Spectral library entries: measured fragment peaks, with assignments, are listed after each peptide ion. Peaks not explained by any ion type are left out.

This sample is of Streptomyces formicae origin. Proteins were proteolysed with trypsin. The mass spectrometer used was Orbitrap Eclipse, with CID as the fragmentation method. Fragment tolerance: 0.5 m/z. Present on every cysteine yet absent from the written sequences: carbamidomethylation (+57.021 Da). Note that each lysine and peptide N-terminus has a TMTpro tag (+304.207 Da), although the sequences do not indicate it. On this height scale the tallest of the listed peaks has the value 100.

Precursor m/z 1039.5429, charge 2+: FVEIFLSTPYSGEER
  452.27 63 = b1
  551.48 25 = b2
  680.46 71 = b3
  681.55 35 = b3+i
  793.50 100 = b4
  794.47 43 = b4+i
  837.38 58 = y7
  938.38 51 = y8
  939.36 22 = y8+i
  940.51 62 = b5
  1025.45 64 = y9
  1053.82 23 = b6
  1138.42 41 = y10
  1223.74 60 = b8-H2O
  1224.64 51 = b8-H2O+i
  1285.63 48 = y11
  1398.70 25 = y12
  1626.78 36 = y14
Posterior probability: 99%

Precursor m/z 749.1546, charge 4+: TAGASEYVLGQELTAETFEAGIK
  451.34 100 = y1
  452.30 12 = y1+i
  542.45 47 = b8(2+)
  564.45 20 = y2
  598.82 28 = b9(2+)
  621.46 36 = y3
  622.47 8 = y3+i
  635.38 10 = y9(2+)
  812.42 13 = b13(2+)
  821.43 10 = b6
  862.96 24 = b14(2+)
  870.93 4 = y13(2+)
  889.47 21 = b15-H2O(2+)
  899.51 19 = y14(2+)
  984.47 6 = b7
  1013.53 8 = b17(2+)
  1083.61 11 = b8
Posterior probability: 99%

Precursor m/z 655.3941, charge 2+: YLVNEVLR
  271.15 9 = y2-NH3
  387.26 45 = y3
  440.20 10 = a1
  468.27 47 = b1
  581.44 38 = b2
  630.43 22 = y5
  646.33 23 = precursor-H2O(2+)
  680.41 46 = b3
  729.45 28 = y6
  794.48 21 = b4
  842.47 66 = y7
  843.44 7 = y7+i
  895.50 20 = a5
  923.54 100 = b5
  924.41 10 = b5+i
  1005.57 20 = b6-NH3
  1022.59 63 = b6
  1023.51 11 = b6+i
  1135.68 73 = b7
  1136.63 14 = b7+i
Posterior probability: 99%

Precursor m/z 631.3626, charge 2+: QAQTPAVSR
  405.22 7 = a1
  433.30 40 = b1
  434.26 6 = b1+i
  504.29 17 = b2
  512.26 7 = y5-NH3
  529.30 22 = y5
  604.31 9 = a3
  622.41 100 = precursor-H2O(2+)
  733.42 43 = b4
  758.43 17 = y7
  829.44 45 = y8
  901.59 8 = b6
  1000.52 24 = b7
  1087.60 20 = b8
  1088.53 6 = b8+i
Posterior probability: 99%